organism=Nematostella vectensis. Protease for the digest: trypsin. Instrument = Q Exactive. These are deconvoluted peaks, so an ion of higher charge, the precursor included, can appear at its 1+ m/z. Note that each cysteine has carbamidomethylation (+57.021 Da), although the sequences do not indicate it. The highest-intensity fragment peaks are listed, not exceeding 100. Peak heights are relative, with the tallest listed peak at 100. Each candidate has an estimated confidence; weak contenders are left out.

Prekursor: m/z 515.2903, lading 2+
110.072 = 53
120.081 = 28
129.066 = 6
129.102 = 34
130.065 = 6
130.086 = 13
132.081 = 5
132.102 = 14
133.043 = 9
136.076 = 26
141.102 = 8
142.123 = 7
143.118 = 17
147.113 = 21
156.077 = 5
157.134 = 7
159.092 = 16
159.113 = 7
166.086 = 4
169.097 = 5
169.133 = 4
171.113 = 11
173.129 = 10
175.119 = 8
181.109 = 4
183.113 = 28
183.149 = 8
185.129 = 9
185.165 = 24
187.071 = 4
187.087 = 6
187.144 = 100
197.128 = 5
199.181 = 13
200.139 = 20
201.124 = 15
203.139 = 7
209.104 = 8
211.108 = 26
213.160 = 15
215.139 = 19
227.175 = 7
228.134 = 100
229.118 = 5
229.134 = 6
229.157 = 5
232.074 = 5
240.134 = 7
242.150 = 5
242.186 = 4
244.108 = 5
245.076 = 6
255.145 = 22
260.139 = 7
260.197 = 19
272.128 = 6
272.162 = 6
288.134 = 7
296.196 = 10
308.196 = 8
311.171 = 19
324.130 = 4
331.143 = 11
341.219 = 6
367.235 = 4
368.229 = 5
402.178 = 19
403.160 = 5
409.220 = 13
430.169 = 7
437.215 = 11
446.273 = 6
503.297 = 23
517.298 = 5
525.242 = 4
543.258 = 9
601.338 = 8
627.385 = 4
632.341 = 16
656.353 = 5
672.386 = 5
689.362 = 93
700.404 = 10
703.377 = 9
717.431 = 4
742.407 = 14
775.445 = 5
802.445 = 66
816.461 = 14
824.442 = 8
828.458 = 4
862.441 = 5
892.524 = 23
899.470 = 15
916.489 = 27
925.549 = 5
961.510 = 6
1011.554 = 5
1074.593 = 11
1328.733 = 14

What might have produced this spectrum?
LNIGEGWLK
Reliability: 99%

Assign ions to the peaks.
129.102 = y1-H2O+ | 130.086 = y1-NH3+ | 147.113 = y1+ | 159.092 = immonium W | 200.139 = a2+ | 211.108 = b2-NH3+ | 228.134 = b2+ | 242.186 = y2-H2O+ | 260.197 = y2+ | 341.219 = b3+ | 430.169 = int. GEGW | 446.273 = y3+ | 503.297 = y4+ | 632.341 = y5+ | 689.362 = y6+ | 802.445 = y7+ | 899.470 = y8-NH3+ | 916.489 = y8+

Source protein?
Uncharacterized protein (NEMVEDRAFT_v1g107875, A7S7U4), residues 178 to 186 (shared; other genes: 1).

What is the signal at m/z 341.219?
Peak at m/z 341.219, assigned b3+: the first 3 residues (LNI), charge 1+.